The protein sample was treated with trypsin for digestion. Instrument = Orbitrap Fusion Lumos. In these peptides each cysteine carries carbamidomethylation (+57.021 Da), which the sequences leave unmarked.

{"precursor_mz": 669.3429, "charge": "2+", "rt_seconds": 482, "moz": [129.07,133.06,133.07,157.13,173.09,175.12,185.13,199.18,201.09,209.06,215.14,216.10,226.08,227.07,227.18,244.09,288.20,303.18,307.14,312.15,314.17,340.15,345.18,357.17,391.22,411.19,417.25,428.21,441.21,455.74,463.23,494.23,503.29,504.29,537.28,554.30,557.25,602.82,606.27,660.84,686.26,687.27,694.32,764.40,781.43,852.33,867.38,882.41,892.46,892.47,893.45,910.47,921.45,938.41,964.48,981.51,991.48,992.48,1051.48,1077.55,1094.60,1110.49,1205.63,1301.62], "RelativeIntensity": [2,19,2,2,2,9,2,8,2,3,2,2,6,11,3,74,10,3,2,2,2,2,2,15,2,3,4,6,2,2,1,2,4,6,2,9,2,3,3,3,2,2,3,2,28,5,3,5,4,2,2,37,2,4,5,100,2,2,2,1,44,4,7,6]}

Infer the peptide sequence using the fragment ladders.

The precursor ion at m/z 669.3429 carries charge 2+, so its neutral mass is 1336.671 Da.

y series from the C-terminal end, starting value H2O + H+ (19.018):
y1 175.12: +156.10 = R
y2 288.20: +113.08 = L/I
y3 417.25: +129.05 = E
y4 554.30: +137.05 = H
y6 781.43: +227.13 = tentatively A + R, or L/I + N, or Q + V, order unknown
y7 910.47: +129.04 = E
y8 981.51: +71.04 = A
y9 1094.60: +113.09 = L/I
How far from the last y ion to MH+? 243.08 = tentatively D + Q, or E + N, order unknown

Here is the b series, read from the N-terminus and starting from a proton (1.007):
b2 244.09: +243.08 = tentatively D + Q, or E + N, or G + W, order unknown
b3 357.17: +113.08 = L/I
b4 428.21: +71.04 = A
b5 557.25: +129.04 = E

These singly charged ions give only part of the sequence: <243.08>LAE<227.13>HELR. Any L could be I.

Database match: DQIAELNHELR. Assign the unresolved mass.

243.08 = DQ (calculated 243.086)
227.13 = LN (calculated 227.127)
Whole peptide: calculated 1336.674 Da, measured 1336.671.

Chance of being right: 99%
Assigned peaks: 175.12 = y1 | 288.20 = y2 | 417.25 = y3 | 554.30 = y4 | 781.43 = y6 | 391.22 = y6 2+ | 910.47 = y7 | 455.74 = y7 2+ | 981.51 = y8 | 1094.60 = y9 | 244.09 = b2 | 357.17 = b3 | 428.21 = b4 | 557.25 = b5 | 537.28 = y4-NH3 | 764.40 = y6-NH3 | 892.46 = y7-H2O | 893.45 = y7-NH3 | 964.48 = y8-NH3 | 1205.63 = y10-NH3 | 602.82 = y10-H2O 2+ | 226.08 = b2-H2O | 227.07 = b2-NH3 | 340.15 = b3-NH3 | 411.19 = b4-NH3 | 216.10 = a2 | 660.84 = prec-NH3 2+ | 157.13 = int. IA-CO | 173.09 = int. AE-CO | 185.13 = int. IA | 201.09 = int. AE | 314.17 = int. IAE | 494.23 = int. ELNH